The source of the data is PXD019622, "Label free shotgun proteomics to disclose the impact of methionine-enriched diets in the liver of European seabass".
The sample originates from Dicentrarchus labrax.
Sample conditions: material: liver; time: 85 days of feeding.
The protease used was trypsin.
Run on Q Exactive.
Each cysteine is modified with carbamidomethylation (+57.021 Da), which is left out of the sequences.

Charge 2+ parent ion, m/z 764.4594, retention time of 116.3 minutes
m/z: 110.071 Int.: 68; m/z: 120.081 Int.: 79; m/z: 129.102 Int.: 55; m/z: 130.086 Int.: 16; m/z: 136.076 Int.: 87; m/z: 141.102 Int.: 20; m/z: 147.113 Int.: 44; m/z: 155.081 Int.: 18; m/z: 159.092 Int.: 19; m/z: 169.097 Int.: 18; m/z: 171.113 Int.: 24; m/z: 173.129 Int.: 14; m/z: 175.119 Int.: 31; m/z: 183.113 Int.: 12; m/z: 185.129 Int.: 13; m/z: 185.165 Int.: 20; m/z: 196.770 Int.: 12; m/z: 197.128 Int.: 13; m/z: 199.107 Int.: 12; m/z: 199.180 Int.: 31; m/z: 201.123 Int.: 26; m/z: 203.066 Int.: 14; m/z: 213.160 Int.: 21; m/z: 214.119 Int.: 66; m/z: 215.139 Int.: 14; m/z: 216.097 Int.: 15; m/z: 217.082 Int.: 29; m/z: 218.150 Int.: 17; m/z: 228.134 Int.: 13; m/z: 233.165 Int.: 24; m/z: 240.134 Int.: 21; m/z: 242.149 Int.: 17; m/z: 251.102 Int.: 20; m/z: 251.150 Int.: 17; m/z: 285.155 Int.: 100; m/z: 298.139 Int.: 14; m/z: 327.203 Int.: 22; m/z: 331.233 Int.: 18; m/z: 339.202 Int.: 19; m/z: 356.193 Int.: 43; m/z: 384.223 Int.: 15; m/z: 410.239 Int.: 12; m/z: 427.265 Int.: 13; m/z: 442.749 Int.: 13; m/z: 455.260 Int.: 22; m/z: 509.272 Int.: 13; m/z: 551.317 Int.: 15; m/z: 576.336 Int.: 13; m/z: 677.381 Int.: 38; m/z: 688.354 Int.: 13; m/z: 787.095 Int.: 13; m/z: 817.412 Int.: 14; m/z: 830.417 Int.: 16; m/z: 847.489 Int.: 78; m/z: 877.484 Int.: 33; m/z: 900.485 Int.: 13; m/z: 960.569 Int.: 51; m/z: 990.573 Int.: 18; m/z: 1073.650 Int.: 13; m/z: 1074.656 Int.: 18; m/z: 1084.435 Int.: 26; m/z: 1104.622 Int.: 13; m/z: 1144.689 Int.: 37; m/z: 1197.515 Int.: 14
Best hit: VNAVAILGITGSTLAK
Estimated confidence: 99%
Modified residues: none
Molecular formula: C68H122N18O21
Calculated monoisotopic mass: 1526.9032 Da
Measured neutral mass: 1526.904 Da
Order not fixed by the main ion series: V1-N2, G8-I9, G11-T13
Assigned peaks:
m/z 147.11: y1
m/z 218.15: y2
m/z 331.23: y3
m/z 576.34: y6
m/z 677.38: y7
m/z 847.49: y9
m/z 960.57: y10
m/z 1073.65: y11
m/z 1144.69: y12
m/z 214.12: b2
m/z 285.16: b3
m/z 384.22: b4
m/z 455.26: b5
m/z 129.10: y1-H2O
m/z 130.09: y1-NH3
m/z 201.12: y2-NH3
m/z 551.32: b6-NH3
m/z 427.27: a5
m/z 242.15: internal AVA
m/z 356.19: internal NAVA